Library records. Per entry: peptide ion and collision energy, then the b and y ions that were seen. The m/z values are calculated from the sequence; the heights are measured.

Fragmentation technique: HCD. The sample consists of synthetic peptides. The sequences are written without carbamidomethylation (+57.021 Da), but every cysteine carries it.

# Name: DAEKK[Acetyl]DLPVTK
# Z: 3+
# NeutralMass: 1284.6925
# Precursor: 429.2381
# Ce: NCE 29
{147.1128, 16.0} y1
{187.0713, 24.0} b2
{222.6445, 41.0} y4^2
{248.1605, 60.0} y2
{307.6609, 3.0} b5^2
{316.1139, 3.0} b3
{347.2289, 17.0} y3
{365.1743, 9.0} b6^2
{421.7527, 1.0} y7^2
{444.2816, 100.0} y4
{485.8002, 13.0} y8^2
{550.3215, 16.0} y9^2
{557.3657, 10.0} y5
{585.8401, 8.0} y10^2
{614.3144, 9.0} b5
{672.3926, 11.0} y6
{729.3414, 52.0} b6
{842.4982, 8.0} y7

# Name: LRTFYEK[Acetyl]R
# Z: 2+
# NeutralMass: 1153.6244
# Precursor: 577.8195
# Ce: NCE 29
{175.1190, 48.0} y1
{270.1924, 22.0} b2
{345.2245, 51.0} y2
{474.2671, 6.0} y3
{518.3085, 5.0} b4
{521.2775, 18.0} y7^2
{637.3304, 29.0} y4
{681.3719, 22.0} b5
{784.3988, 35.0} y5
{810.4145, 69.0} b6
{885.4465, 100.0} y6
{980.5200, 34.0} b7

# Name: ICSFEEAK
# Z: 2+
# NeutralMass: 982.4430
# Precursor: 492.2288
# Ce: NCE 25
{147.1128, 3.0} y1
{218.1499, 11.0} y2
{274.1220, 35.0} b2
{347.1925, 3.0} y3
{361.1540, 2.0} b3
{435.6867, 21.0} y7^2
{476.2351, 5.0} y4
{623.3035, 9.0} y5
{710.3356, 100.0} y6
{870.3662, 60.0} y7